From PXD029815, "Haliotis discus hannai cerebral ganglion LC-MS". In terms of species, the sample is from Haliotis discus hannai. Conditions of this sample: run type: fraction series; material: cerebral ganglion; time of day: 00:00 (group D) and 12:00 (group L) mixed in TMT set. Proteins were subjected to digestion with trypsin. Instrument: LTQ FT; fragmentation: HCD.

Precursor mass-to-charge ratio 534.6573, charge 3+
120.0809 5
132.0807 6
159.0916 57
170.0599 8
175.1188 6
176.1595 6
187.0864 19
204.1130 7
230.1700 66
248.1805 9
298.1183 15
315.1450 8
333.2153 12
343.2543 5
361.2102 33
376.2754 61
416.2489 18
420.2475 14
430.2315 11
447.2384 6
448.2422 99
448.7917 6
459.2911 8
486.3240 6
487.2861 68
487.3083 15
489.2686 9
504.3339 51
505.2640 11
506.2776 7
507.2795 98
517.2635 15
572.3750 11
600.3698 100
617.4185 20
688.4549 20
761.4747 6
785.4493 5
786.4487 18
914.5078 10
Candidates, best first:
#1 [+229.1629]-WAIWQALQK[+229.1629] (secure)
PTMs: a TMT 6/10/11-plex tag on the N-terminus and a TMT 6/10/11-plex tag on K9 | Mass error: +0.3 ppm | Share of listed intensity explained: 56% | Backbone bonds with an ion: 8 of 8 | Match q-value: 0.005 | Observed mass: 1600.950 Da | Cleavage: one end was not made by the enzyme | Order not shown by the fragments: none
Fragment annotation:
159.0916	imm W
230.1700	whole tag
315.1450	WQ internal
376.2754	y1
416.2489	b1
459.2911	a2
486.3240	y2-18
487.2861	b2
487.3083	y2-17
504.3339	y2
572.3750	a3
600.3698	b3
617.4185	y3
688.4549	y4
786.4487	b4
914.5078	b5